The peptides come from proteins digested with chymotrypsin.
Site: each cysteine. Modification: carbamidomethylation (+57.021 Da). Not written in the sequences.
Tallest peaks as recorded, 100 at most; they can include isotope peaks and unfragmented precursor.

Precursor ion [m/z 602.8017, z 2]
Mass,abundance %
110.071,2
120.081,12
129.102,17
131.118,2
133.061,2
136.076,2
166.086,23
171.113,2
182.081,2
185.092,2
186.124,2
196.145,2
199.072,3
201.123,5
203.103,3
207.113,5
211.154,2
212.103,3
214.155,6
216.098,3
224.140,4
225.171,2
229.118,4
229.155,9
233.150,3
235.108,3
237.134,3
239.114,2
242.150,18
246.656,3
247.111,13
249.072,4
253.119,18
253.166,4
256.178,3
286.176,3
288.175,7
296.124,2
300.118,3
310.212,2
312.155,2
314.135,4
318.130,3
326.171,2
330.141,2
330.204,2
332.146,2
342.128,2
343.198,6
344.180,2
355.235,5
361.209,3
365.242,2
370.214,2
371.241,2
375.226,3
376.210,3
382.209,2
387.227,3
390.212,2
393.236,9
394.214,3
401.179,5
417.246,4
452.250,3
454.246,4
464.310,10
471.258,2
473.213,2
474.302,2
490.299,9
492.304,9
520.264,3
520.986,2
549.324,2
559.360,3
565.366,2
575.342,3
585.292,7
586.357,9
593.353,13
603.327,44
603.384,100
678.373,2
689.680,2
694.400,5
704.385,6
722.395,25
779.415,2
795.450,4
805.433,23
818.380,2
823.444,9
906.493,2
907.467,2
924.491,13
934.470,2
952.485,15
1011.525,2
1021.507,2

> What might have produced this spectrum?
RVHVTETESF, confident

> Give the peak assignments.
110.071 [imm H], 120.081 [imm F], 166.086 [y1+], 201.123 [int VT], 235.108 [y2-H2O+], 237.134 [int VH], 253.119 [y2+], 256.178 [b2+], 288.175 [b5-H2O++], 300.118 [int TES-H2O], 314.135 [int TET-H2O], 318.130 [int TES], 332.146 [int TET], 365.242 [a3+], 375.226 [b3-H2O+], 376.210 [b3-NH3+], 393.236 [b3+], 464.310 [a4+], 492.304 [b4+], 520.264 [b9++], 575.342 [b5-H2O+], 593.353 [b5+], 694.400 [a6+], 704.385 [b6-H2O+], 722.395 [b6+], 795.450 [a7+], 805.433 [b7-H2O+], 823.444 [b7+], 924.491 [a8+], 934.470 [b8-H2O+], 952.485 [b8+], 1021.507 [b9-H2O+]

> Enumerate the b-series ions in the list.
b2, b3, b4, b5, b6, b7, b8 and b9.